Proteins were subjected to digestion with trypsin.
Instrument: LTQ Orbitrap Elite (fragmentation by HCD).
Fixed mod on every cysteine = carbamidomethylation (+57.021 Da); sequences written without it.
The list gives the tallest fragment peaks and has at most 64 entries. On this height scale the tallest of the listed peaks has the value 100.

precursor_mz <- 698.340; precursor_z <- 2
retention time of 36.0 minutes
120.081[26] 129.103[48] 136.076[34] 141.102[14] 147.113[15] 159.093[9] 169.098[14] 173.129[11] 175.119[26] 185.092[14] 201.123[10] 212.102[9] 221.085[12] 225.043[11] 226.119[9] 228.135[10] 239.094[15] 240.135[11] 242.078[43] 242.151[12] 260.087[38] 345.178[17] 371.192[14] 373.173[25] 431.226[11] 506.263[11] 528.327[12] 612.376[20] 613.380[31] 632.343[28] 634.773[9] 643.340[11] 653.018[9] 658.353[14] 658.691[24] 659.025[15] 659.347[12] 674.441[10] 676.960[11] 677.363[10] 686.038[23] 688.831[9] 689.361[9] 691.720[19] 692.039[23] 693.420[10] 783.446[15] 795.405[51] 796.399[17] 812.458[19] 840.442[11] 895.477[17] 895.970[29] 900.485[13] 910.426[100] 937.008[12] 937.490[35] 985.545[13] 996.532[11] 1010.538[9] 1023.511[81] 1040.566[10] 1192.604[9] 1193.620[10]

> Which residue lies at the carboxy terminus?
Arginine (R)

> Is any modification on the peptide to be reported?
Negative.

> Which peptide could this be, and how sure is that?
DSGLLDYTEVQR - 0.99

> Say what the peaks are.
ion	m/z
y1	175.119
y5	632.343
y6	795.405
y7	910.426
y8	1023.511
y10	1193.620
b3	260.087
b4	373.173
b3-H2O	242.078
a4	345.178
imm(Y)	136.076

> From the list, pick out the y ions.
y1, y5, y6, y7, y8 and y10.

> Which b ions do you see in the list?
b3 and b4.

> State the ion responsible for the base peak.
For m/z 910.426, the assignment is y7: the last 7 residues (DYTEVQR), charge 1+.